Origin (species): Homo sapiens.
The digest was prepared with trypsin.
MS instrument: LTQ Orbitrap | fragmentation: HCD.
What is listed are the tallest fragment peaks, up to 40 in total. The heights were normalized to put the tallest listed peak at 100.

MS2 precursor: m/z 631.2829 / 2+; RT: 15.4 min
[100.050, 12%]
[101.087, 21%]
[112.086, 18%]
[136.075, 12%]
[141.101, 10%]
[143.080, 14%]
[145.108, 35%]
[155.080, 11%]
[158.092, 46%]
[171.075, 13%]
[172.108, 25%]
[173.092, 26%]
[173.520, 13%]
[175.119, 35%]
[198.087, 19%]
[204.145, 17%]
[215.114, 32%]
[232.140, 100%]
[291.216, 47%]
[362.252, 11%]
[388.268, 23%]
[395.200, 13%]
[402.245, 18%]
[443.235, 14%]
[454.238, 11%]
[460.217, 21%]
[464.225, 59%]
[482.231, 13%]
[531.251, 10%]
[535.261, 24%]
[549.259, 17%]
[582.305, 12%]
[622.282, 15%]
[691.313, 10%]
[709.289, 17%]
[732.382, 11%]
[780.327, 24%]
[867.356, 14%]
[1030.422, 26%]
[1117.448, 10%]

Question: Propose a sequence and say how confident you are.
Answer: (+144.10)-SYSAC(+57.02)TTDGR 99%

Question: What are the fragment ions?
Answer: imm. R-NH3 112.086, imm. Y 136.075, tag ion 145.108, y1-NH3+ 158.092, y1+ 175.119, a1+ 204.145, y2-NH3+ 215.114, b1+ 232.140, b2+ 395.200, a3+ 454.238, b3-H2O+ 464.225, b3+ 482.231, y5-H2O+ 531.251, b4-H2O+ 535.261, y5+ 549.259, y6+ 709.289, y7+ 780.327, y8+ 867.356, b8+ 1030.422